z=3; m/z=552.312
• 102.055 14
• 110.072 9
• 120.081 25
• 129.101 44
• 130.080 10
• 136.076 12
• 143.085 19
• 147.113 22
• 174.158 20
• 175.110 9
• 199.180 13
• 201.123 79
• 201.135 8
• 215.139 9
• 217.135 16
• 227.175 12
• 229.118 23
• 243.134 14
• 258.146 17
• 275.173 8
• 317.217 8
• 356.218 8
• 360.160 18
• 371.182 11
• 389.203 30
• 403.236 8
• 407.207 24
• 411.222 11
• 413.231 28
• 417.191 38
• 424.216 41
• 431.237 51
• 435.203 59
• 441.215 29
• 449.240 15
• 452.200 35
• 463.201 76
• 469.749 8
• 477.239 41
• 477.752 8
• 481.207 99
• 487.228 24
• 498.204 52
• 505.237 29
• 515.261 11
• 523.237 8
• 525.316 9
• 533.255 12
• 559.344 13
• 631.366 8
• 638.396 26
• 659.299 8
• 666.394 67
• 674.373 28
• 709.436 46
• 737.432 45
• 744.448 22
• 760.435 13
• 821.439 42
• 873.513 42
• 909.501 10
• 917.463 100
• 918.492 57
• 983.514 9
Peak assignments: y1 +K = 147.11; y3 +GI = 317.22; y5 +LE = 559.34; y6 +D = 674.37; y7 +F = 821.44; y7^2+ = 411.22; y8 +P = 918.49; b6 = 666.39; b7 +A = 737.43; y1-H2O = 129.10; a6 = 638.40; a7 = 709.44; imm E = 102.06; imm F = 120.08
Ranked matches:
1. RPGLELAPFDLEGIK: 99%
Modifications: none
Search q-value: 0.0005
Precursor neutral mass: 1653.914 Da

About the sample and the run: Peptides were generated by digestion with trypsin.